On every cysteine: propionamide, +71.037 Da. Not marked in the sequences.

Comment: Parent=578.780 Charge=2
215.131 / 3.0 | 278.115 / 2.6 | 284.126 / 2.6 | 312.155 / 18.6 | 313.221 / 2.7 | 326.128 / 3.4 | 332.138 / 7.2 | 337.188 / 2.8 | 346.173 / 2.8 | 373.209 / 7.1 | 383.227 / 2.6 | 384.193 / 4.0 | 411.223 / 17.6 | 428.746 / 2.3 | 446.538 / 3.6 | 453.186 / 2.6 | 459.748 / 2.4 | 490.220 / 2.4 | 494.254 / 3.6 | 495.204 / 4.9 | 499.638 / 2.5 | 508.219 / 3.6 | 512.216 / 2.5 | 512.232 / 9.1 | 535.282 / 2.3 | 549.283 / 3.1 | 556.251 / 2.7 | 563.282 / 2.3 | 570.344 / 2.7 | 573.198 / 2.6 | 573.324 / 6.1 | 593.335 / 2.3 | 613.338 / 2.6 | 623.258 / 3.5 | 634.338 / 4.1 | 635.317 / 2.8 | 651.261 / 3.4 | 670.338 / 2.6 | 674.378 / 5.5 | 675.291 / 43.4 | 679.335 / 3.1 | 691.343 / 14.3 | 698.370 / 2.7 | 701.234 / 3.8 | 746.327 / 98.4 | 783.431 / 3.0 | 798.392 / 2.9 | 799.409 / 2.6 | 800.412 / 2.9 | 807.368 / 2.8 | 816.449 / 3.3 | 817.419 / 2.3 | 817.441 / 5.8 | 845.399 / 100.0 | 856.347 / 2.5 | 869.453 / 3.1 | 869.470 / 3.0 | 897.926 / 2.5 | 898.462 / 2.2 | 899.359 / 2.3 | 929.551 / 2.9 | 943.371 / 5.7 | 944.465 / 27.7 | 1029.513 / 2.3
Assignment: DPVVAYYCR (prob. 99%)
Modified residues: only the fixed ones | Elemental formula: C52H77N13O15S | Intensity explained: 65% | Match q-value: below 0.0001 | Species: Homo sapiens | Residues the ladder does not order: D1-P2, Y7-R9
Fragment annotation: 312.155 is b3; 332.138 is y2-NH3; 383.227 is a4; 411.223 is b4; 495.204 is y3-NH3; 512.232 is y3; 675.291 is y4; 746.327 is y5; 845.399 is y6; 944.465 is y7

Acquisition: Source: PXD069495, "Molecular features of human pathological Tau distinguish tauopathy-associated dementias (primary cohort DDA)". The sample comes from Homo sapiens. Proteins were subjected to digestion with trypsin. Spectrometer: timsTOF Pro.